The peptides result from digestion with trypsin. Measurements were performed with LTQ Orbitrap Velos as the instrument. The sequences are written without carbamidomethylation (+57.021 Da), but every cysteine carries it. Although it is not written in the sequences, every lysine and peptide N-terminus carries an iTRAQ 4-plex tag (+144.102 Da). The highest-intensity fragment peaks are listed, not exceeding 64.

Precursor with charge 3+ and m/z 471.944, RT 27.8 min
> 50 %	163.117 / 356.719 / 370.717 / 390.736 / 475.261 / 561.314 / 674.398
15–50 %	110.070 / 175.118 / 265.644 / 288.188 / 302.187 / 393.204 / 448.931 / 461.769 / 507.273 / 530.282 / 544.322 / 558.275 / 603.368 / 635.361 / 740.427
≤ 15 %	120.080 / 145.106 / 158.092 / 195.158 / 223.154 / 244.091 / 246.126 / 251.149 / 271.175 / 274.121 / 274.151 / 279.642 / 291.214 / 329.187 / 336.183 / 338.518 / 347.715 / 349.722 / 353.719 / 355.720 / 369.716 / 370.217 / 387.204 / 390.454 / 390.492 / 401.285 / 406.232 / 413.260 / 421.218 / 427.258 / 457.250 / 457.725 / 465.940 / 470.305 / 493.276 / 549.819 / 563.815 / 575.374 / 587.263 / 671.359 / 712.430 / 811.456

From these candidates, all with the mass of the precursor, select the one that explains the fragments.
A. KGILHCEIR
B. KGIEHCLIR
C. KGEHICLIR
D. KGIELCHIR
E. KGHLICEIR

Answer: C, KGEHICLIR. Number of matched b and y ions: 2 for A, 6 for B, 13 for C, 2 for D and 2 for E.

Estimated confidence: 0.99
Fragment assignments:
y1	175.118
y3	401.285
y4	561.314
y5	674.398
y6	811.456
y6++	406.232
b3	603.368
b3++	302.187
b4	740.427
b4++	370.717
b5++	427.258
b6++	507.273
b7++	563.815
y1-NH3	158.092
y2-NH3	271.175
y5-NH3++	329.187
a3	575.374
a4	712.430
precursor-H2O+++	465.940
internal-HI-CO	223.154
internal-IC-CO	246.126
internal-HI	251.149
internal-IC	274.121
internal-ICL	387.204
immonium H	110.070
whole tag	145.106